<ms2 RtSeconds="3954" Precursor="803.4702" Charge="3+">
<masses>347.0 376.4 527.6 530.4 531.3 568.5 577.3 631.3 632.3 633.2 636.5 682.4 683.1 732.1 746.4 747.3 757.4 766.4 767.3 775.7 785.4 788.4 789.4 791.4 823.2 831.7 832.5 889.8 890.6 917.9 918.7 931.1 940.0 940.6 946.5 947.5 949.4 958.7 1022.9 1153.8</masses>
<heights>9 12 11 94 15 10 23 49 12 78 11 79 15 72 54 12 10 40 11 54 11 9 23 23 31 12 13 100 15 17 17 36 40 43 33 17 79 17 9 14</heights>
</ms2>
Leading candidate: [TMT6plex]-RESHSILTPLVSLDTPGK[TMT6plex] (very high, 99%)
Matched intensity: 64%
Cleavages seen: 8 of 17
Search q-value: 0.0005
Fragment ions: 376.4 y1; 530.4 y3; 631.3 y4; 746.4 y5; 946.5 y7; 1153.8 b8; 577.3 b8^2; 682.4 b10^2; 732.1 b11^2; 775.7 b12^2; 832.5 b13^2; 889.8 b14^2; 940.0 b15^2; 766.4 b12-H2O^2; 823.2 b13-H2O^2; 931.1 b15-H2O^2; 531.3 y3 M+1; 632.3 y4 M+1; 747.3 y5 M+1

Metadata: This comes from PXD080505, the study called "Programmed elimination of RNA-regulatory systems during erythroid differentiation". The study's record names Homo sapiens and Mus musculus. Peptides were generated by digestion with trypsin. Frag. method: CID. Fragments were measured at unit resolution, so match them within 0.5 m/z.